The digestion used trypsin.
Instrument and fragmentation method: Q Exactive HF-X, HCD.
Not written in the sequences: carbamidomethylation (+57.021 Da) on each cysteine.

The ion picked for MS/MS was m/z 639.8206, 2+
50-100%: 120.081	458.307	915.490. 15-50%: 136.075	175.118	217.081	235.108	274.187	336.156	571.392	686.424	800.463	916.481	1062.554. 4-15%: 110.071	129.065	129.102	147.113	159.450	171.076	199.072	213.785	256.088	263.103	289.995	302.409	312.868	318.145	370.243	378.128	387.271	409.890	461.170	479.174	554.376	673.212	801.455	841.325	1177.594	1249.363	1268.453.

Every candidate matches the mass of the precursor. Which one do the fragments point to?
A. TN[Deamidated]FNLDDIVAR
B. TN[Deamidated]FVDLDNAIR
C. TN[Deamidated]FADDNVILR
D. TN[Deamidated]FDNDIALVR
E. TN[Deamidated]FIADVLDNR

Candidate D: TN[Deamidated]FDNDIALVR. How many b and y ions does each candidate match? 7 for A, 5 for B, 5 for C, 12 for D and 5 for E.

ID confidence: confident, 99%
Labelled peaks: 120.081 immonium F; 175.118 y1; 199.072 b2-H2O; 217.081 b2; 235.108 internal N[Deamidated]F-CO; 263.103 internal N[Deamidated]F; 274.187 y2; 336.156 a3; 370.243 y3-NH3; 378.128 internal N[Deamidated]FD; 387.271 y3; 458.307 y4; 461.170 b4-H2O; 479.174 b4; 571.392 y5; 686.424 y6; 800.463 y7; 915.490 y8; 1062.554 y9; 1177.594 y10